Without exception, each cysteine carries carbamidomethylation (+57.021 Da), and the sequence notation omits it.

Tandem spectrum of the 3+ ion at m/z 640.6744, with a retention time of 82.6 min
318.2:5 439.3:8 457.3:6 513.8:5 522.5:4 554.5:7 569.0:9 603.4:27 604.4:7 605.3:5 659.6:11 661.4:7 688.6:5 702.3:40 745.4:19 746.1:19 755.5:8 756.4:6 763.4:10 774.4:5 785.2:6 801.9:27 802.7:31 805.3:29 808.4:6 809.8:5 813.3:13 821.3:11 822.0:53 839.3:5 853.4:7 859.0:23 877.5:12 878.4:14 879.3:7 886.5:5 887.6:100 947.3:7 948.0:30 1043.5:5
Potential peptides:
1. GFILNKTIGVNCPKVME 99%
Modifications: only the fixed ones
Formula: C85H142N22O24S2
Taxon: Schizosaccharomyces pombe
Precursor neutral mass: 1919.001 Da
Order taken from the database: G1-I3, L4-N5, K6-T7, I8-V10, P13-V15, M16-E17
Fragment annotation:
318.2  b3+
439.3  y7++
522.5  b10++
603.4  y5+
604.4  y5+ M+1
659.6  b12++
688.6  y12++
745.4  y13++ or y6-H2O+
763.4  y6+
774.4  b7+
801.9  y14++
821.3  b15++
877.5  y7+
878.4  b16-H2O++ or b16-NH3++
1043.5  b10+

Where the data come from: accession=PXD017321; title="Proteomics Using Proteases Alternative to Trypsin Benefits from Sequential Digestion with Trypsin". The sample was prepared from Schizosaccharomyces pombe OY26. The spectra come from LTQ Orbitrap Elite, and fragmentation was by CID. MS2 resolution: low (0.5 m/z tolerance).